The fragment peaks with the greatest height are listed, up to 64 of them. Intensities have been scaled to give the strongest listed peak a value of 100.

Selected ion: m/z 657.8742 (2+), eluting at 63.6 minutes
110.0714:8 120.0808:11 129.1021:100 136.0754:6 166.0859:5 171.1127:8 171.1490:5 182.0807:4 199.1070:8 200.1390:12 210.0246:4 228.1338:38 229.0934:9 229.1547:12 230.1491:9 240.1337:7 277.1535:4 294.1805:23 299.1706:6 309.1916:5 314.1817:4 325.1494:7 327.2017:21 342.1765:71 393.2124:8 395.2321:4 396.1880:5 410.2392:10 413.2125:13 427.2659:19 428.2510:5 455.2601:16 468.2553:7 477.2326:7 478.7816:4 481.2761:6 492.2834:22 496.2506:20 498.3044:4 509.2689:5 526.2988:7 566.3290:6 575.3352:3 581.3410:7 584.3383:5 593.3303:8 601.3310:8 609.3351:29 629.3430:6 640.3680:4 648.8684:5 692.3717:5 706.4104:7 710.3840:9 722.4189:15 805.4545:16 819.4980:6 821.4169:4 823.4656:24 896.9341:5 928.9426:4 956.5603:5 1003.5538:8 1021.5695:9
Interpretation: IGSTHILTPTKF
Confidence: 99%
Modifications: none
Calculated mass: 1313.7343 Da
Precursor mass error: -0.4 ppm
Share of listed intensity explained: 43%
Bonds covered: 10 of 11
Source protein: Isoform 2 of Syntaxin-binding protein 1 (STXBP1, P61764-2)
Residues the ladder does not order: S3-T4
Interpreted peaks: immonium H 110.0714 | immonium F 120.0808 | y1 166.0859 | b2 171.1127 | a3 230.1491 | b3-H2O 240.1337 | y2-NH3 277.1535 | y2 294.1805 | internal PTK-H2O 309.1916 | internal PTK 327.2017 | y3 395.2321 | internal TPTK 428.2510 | a5 468.2553 | y8(2+) 478.7816 | y4 492.2834 | b5 496.2506 | b11-H2O(2+) 566.3290 | b11(2+) 575.3352 | a6 581.3410 | y5 593.3303 | y11(2+) 601.3310 | b6 609.3351 | precursor-H2O(2+) 648.8684 | y6 706.4104 | b7 722.4189 | b8-H2O 805.4545 | y7 819.4980 | b8 823.4656 | y8 956.5603 | b10-H2O 1003.5538 | b10 1021.5695

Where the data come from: Biological source: Homo sapiens. The sample: material: prefrontal cortex, sarkosyl-insoluble filament extract; clinical group: FTLD-TDP type C; extract: sarkosyl-insoluble, chymotrypsin digest; fraction: 2. The proteins had been digested by chymotrypsin. Spectra were acquired by HCD fragmentation; the instrument was Q Exactive Plus.